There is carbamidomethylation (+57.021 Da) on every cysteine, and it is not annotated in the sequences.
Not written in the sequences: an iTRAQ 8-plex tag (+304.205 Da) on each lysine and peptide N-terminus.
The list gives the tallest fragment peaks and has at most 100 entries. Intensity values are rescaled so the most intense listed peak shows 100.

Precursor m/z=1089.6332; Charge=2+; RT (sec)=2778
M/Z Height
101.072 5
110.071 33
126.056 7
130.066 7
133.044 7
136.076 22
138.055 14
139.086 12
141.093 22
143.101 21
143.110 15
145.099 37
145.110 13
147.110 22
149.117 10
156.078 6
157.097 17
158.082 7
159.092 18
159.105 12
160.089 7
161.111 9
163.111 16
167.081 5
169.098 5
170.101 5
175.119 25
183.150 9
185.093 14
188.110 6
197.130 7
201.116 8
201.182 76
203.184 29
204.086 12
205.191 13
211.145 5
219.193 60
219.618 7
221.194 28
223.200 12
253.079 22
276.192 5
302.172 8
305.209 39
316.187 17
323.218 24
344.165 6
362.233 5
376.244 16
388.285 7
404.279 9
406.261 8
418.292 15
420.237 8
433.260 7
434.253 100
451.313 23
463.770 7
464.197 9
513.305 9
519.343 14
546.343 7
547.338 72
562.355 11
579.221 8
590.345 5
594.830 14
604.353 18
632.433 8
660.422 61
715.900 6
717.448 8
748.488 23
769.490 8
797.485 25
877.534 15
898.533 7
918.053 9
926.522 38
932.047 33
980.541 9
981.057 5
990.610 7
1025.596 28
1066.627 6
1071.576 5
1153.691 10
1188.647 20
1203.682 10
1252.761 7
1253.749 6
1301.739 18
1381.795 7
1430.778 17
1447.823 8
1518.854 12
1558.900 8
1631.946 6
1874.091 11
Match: EIIHEVYIEKPSL (99%)
Modified residues: only the fixed ones | Precursor mass error: -1.8 ppm | Matched intensity: 40% | Cleavages seen: 10 of 12 | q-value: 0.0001 | Protein: Laminin subunit alpha (C7M84_002668, A0A423TQC0) | Protein positions: 730-742 | Precursor neutral mass: 2177.252 Da | Cleavage: one end was not made by the enzyme
Peak annotations:
ion	m/z
b1	434.253
b2	547.338
b3	660.422
b5	926.522
b10(2+)	932.047
immonium H	110.071
b6	1025.596
b4	797.485
y4	748.488
immonium Y	136.076
b7	1188.647
b8	1301.739
y3	316.187
b9	1430.778
y5	877.534
a2	519.343
b7(2+)	594.830
y10	1518.854
y7	1153.691
b6(2+)	513.305
a4	769.490
a1	406.261
a3	632.433
y8	1252.761
y9	1381.795
a5	898.533
y6	990.610
b9(2+)	715.900
y11	1631.946

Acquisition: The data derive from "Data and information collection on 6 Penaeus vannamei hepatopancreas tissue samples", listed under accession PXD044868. Origin (species): Penaeus vannamei. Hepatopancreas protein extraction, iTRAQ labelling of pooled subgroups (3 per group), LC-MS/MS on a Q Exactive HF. The sample: material: hepatopancreas; treatment: white spot syndrome virus infection; time: 12 h post infection. Digested with trypsin. For these measurements the instrument was Q Exactive HF.